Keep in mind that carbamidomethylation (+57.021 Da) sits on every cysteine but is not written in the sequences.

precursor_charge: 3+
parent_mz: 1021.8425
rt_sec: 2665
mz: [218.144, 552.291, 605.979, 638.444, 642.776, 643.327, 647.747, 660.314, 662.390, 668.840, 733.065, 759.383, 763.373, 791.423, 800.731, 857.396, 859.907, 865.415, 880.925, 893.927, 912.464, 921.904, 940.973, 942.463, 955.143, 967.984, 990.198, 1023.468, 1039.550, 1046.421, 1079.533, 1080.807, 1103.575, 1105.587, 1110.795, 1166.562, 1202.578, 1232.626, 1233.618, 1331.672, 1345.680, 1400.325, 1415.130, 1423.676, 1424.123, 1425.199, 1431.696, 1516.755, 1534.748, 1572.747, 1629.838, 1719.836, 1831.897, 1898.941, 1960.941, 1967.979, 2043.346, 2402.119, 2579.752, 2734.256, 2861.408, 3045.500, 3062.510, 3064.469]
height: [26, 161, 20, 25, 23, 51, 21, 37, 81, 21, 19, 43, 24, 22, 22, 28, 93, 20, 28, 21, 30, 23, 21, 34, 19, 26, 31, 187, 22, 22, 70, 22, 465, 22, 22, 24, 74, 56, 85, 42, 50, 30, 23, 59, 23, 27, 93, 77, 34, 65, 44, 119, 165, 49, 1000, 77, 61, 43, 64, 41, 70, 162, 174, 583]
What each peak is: [(552.291, "y10++"), (662.390, "y6"), (791.423, "y7"), (859.907, "b15++"), (1103.575, "y10"), (1232.626, "y11"), (1345.680, "y12"), (1423.676, "b25++"), (1431.696, "b12"), (1572.747, "b14-NH3"), (1831.897, "b16"), (1960.941, "b17"), (2402.119, "b21"), (2861.408, "y25")]
Peptide: MAPQPLKEEYMLTGELEPTNEPYAIAK
Match probability: 90%
Mods: none | Molecular formula: C137H215N31O44S2 | Calculated monoisotopic mass: 3062.4981 Da | Cleavages seen: 8 of 26 | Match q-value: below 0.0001 | Source protein: GDP-L-fucose synthase (fcl, A5FN44) | Taxon: Flavobacterium johnsoniae | Neutral mass: 3062.506 Da

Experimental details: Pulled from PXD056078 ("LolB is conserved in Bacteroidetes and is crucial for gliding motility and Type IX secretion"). Derived from Flavobacterium johnsoniae. Enzyme used for proteolysis: trypsin. These spectra were measured on timsTOF Pro.